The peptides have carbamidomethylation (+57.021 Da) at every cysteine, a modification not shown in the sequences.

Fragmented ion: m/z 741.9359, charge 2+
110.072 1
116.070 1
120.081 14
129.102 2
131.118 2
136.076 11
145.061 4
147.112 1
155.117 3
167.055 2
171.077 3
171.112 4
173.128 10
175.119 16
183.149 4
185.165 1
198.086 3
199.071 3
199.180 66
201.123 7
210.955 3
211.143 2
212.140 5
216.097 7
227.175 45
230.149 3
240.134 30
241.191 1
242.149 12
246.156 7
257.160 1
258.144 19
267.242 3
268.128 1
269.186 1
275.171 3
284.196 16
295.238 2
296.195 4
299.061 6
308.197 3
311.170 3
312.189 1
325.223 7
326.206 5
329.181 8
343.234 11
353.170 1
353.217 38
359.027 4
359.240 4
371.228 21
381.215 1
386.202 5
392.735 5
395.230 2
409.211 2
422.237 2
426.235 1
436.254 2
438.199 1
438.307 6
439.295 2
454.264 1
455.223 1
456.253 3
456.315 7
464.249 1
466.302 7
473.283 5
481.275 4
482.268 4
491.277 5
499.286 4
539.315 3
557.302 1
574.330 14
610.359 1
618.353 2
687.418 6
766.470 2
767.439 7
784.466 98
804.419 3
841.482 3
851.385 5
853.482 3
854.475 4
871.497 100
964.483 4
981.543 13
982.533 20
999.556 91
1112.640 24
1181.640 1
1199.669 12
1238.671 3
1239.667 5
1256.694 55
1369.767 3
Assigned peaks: 145.061 (int(GS)), 171.112 (int(LG)), 173.128 (int(SI-CO)), 175.119 (y1), 183.149 (int(PI-CO)), 198.086 (int(QS-H2O)), 199.180 (a2), 201.123 (int(SI)), 211.143 (int(PI)), 216.097 (int(QS)), 227.175 (b2), 240.134 (int(LGS-H2O)), 242.149 (int(IQ)), 246.156 (y2), 258.144 (int(LGS)), 284.196 (b3), 311.170 (int(SIQ-H2O)), 312.189 (int(PIT)), 329.181 (int(SIQ)), 343.234 (a4), 353.217 (b4-H2O), 359.240 (y3), 371.228 (b4), 386.202 (int(GSIQ)), 392.735 (y7(2+)), 426.235 (int(IQSP)), 436.254 (y8(2+)), 456.253 (y4-NH3), 466.302 (b5-H2O), 473.283 (y4), 491.277 (y9-H2O(2+)), 539.315 (int(PITNL)), 557.302 (y5-NH3), 574.330 (y5), 610.359 (int(PITNLA)), 687.418 (y6), 767.439 (y7-NH3), 784.466 (y7), 853.482 (y8-H2O), 854.475 (y8-NH3), 871.497 (y8), 981.543 (y9-H2O), 982.533 (y9-NH3), 999.556 (y9), 1112.640 (y10), 1199.669 (y11), 1239.667 (y12-NH3), 1256.694 (y12), 1369.767 (y13)
Peptide: LLGSIQSPITNLAR (confidence 0.99)
Theoretical neutral mass: 1481.8566 Da; Intensity explained: 84%; Bond coverage: 13 of 13; Measured neutral mass: 1481.857 Da

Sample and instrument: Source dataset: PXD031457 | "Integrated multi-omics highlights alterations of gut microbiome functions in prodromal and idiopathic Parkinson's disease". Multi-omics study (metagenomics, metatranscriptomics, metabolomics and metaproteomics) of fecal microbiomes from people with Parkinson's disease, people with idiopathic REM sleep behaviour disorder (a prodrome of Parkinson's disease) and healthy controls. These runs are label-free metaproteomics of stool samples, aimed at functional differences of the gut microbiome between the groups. Conditions of this sample: organism: human gut metagenome; material: feces; clinical group: idiopathic REM sleep behaviour disorder. Digestion protease: trypsin. Acquired on Q Exactive HF.